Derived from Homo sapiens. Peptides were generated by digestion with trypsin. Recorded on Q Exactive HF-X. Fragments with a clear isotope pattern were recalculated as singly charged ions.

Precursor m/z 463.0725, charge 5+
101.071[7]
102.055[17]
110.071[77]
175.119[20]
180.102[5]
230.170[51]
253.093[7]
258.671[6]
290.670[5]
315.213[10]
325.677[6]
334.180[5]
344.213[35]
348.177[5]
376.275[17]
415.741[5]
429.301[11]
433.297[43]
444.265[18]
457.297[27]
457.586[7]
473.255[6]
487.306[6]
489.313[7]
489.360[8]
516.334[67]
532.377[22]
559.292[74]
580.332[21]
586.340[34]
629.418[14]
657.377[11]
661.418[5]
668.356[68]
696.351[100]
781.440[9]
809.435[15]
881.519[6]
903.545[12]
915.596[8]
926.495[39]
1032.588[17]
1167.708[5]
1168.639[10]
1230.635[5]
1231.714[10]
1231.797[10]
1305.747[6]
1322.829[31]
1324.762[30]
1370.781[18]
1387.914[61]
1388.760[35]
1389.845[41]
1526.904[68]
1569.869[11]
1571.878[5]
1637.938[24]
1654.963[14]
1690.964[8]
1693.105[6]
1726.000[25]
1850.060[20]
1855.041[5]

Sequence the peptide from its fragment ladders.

Precursor m/z = 463.0725, charge = 5+, neutral mass = 2310.326 Da.

Take water plus a proton (19.018) as the start and read the y series from the C-terminus:
y1 175.119: +156.101 = R
y2 532.377: +357.258 = K(+229.16)
y3 661.418: +129.041 = E
y5 903.545: +242.127 = tentatively E + L/I, order unknown
y6 1032.588: +129.043 = E
y7 1389.845: +357.257 = K(+229.16)
y8 1526.904: +137.059 = H
y9 1654.963: +128.059 = Q
y10 1726.000: +71.037 = A
y11 1855.041: +129.041 = E
Last y ion to whole peptide (MH+): 456.29 = tentatively A + R, or L/I + N, or Q + V, after taking off the terminal +229.16, order unknown

Beginning at a proton (1.007), read the b ions from the N-terminus:
b1 344.213: +343.206 = N with the terminal +229.16
b2 457.297: +113.084 = L/I
b3 586.340: +129.043 = E
b4 657.377: +71.037 = A

That gives (+229.16)-NLEAQHK(+229.16)E[gap 242.127]EK(+229.16)R; these steps do not settle the rest. L = Leu or Ile.

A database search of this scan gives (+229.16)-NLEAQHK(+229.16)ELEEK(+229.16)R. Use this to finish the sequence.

LE weighs 242.127, for the gap of 242.127.
Its calculated mass is 2310.326 Da, and the precursor gives 2310.326.

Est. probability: 99%
Peak identities:
175.119,y1 +R
532.377,y2 +K(+229.16)
661.418,y3 +E
903.545,y5 +LE
1032.588,y6 +E
1389.845,y7 +K(+229.16)
1526.904,y8 +H
1654.963,y9 +Q
1726.000,y10 +A
1855.041,y11 +E
344.213,b1 +(+229.16)-N
457.297,b2 +L
586.340,b3 +E
657.377,b4 +A
1637.938,y9-NH3
429.301,a2
101.071,imm Q
102.055,imm E
110.071,imm H
230.170,tag ion